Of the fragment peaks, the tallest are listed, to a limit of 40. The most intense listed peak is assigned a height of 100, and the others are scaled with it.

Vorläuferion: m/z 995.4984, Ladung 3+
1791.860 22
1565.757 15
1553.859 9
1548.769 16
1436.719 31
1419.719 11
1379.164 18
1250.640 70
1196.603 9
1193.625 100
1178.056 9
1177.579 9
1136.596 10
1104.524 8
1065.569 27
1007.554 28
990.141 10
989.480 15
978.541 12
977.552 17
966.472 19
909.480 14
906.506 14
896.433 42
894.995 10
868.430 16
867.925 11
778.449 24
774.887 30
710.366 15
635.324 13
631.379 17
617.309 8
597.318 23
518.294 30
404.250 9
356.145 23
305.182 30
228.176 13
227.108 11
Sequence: VKSELSQHGVQPEEWGGETQFINVSAK
Confidence in the match: 0.99
Also possible: none
Elemental formula: C131H202N36O44
Calculated monoisotopic mass: 2983.4676 Da
Mass error: +1.9 ppm
Bonds covered: 16 of 26
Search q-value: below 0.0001
Source protein: Translation initiation factor IF-2 (infB, Q7MYY7)
Species: Photorhabdus laumondii
Residues whose order the peaks leave open: V1-K2, S3-H8, G9-V10, P12-E13, S25-K27
Ion assignments: y3 +SAK (305.182); y4 +V (404.250); y5 +N (518.294); y6 +I (631.379); y7 +F (778.449); y8 +Q (906.506); y9 +T (1007.554); y10 +E (1136.596); y12 +GG (1250.640); y13 +W (1436.719); y14 +E (1565.757); y25++ (1379.164); b8 (909.480); b10 +GV (1065.569); b11 +Q (1193.625); b11++ (597.318); b13 +PE (1419.719); b13++ (710.366); b14 +E (1548.769); b14++ (774.887); b15++ +W (867.925); b16 +G (1791.860); b16++ (896.433); y12-NH3++ (617.309); PEE internal (356.145); b15++ isotope (868.430)

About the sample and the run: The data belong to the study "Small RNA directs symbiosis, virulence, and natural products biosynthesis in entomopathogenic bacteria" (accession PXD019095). The sample was prepared from Photorhabdus laumondii. Protease for the digest: trypsin. Spectra from Q Exactive.